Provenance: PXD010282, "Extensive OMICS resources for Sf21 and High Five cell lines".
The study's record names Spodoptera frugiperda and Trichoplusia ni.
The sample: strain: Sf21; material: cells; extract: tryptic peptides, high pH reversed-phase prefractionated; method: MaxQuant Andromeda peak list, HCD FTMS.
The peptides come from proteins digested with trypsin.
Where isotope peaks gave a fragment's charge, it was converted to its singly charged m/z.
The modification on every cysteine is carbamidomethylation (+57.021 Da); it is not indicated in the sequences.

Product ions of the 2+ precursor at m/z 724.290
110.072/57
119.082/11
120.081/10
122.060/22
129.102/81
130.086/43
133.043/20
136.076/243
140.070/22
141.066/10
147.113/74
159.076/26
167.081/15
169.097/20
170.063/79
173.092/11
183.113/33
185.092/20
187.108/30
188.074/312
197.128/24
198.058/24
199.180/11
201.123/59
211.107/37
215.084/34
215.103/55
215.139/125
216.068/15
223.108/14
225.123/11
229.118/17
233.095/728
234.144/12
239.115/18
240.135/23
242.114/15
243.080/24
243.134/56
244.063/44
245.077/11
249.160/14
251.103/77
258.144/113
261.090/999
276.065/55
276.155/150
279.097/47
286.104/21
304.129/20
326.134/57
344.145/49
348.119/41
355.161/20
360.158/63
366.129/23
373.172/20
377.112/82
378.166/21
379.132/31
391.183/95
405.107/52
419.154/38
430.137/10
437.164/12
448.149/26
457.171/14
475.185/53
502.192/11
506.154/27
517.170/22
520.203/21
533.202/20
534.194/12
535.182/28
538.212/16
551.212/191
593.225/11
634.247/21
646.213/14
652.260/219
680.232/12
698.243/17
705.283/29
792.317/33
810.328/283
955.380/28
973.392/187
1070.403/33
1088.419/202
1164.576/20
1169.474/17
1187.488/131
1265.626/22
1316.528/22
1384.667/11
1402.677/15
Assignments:
- 261.090: b_2
- 233.095: a_2
- 810.328: y_7
- 136.076: Y immonium
- 652.260: y_5
- 1088.419: y_9
- 551.212: y_4
- 973.392: y_8
- 276.155: y_2
- 1187.488: y_10
- 258.144: y_2-H2O
- 391.183: y_3
- 377.112: TCD internal
- 129.102: y_1-H2O
- 251.103: YS internal
- 147.113: y_1
- 360.158: b_3
- 201.123: EV-CO internal
- 326.134: EVD-H2O internal
- 276.065: CD internal
- 215.103: VD internal
- 475.185: b_4
- 405.107: CDE internal
- 344.145: EVD internal
- 279.097: DY internal
- 130.086: y_1-NH3
- 348.119: DYS-H2O internal
- 211.107: EV-H2O internal
- 792.317: y_7-H2O
- 1070.403: y_9-H2O
- 187.108: VD-CO internal
- 705.283: y_6-H2O
- 955.380: y_8-H2O
- 506.154: TCDE internal
- 159.076: SA internal
- 448.149: ATCD internal
- 243.080: b_2-H2O
- 366.129: DYS internal
- 1316.528: y_11
- 634.247: y_5-H2O
- 378.166: VDY internal
- 133.043: C(cam) immonium
- 533.202: y_4-H2O
- 373.172: y_3-H2O
- 229.118: EV internal
- 1169.474: y_10-H2O
- 223.108: YS-CO internal
- 457.171: b_4-H2O
- 437.164: DYSA internal
- 245.077: DE internal
- 173.092: AT internal
- 141.066: SA-H2O internal
Candidate peptides:
  MEVDYSATCDEK: firm
PTMs: only the fixed ones
Formula: C58H90N14O25S2
Theoretical neutral mass: 1446.5643 Da
Source protein: 26S proteasome non-ATPase regulatory subunit 12 (LOC118264598, A0A2H1WLC9)
Location: 19-30
Species: Spodoptera frugiperda
Precursor neutral mass: 1446.565 Da
Order taken from the database: S6-A7